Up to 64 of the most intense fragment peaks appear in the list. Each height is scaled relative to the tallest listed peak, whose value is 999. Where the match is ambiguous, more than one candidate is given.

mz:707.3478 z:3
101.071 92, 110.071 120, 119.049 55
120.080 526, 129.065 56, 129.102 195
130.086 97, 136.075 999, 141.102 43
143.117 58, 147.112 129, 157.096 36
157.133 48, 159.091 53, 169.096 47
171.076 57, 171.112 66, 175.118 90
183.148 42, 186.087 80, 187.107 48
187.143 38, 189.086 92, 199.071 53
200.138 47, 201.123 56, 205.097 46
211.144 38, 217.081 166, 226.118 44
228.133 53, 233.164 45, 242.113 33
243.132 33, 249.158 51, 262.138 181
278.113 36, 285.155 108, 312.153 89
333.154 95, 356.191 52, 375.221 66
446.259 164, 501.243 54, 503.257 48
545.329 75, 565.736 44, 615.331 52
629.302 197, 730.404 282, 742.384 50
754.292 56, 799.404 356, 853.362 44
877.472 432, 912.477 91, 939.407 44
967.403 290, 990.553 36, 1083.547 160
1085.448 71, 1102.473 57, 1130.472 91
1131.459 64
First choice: TDVADHDVNYLFGQVAIDK (99%)
Modifications: none | Molecular formula: C94H142N24O32 | Backbone bonds with an ion: 12 of 18 | Order not shown by the fragments: T1-D2, V3-D7, G13-Q14
Peaks accounted for: 147.112 [y1+ +K], 262.138 [y2+ +D], 375.221 [y3+ +I], 446.259 [y4+ +A], 545.329 [y5+ +V], 730.404 [y7+ +GQ], 877.472 [y8+ +F], 990.553 [y9+ +L], 217.081 [b2+ +TD], 754.292 [b7+], 853.362 [b8+ +V], 967.403 [b9+ +N], 1130.472 [b10+ +Y], 565.736 [b10++], 129.102 [y1-H2O+], 130.086 [y1-NH3+], 199.071 [b2-H2O+], 189.086 [a2+], 939.407 [a9+], 1102.473 [a10+], 143.117 [VA-CO internal], 171.112 [VA internal], 186.087 [GQ internal], 200.138 [QV-CO internal], 205.097 [FG internal], 228.133 [QV internal], 278.113 [NY internal], 285.155 [GQV internal], 333.154 [FGQ internal], 356.191 [GQVA internal], 101.071 [immonium Q], 110.071 [immonium H], 120.080 [immonium F], 136.075 [immonium Y]

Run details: Cleavage enzyme: trypsin. Spectra from Q Exactive. The software merged each recognised isotope cluster into one peak at charge 1.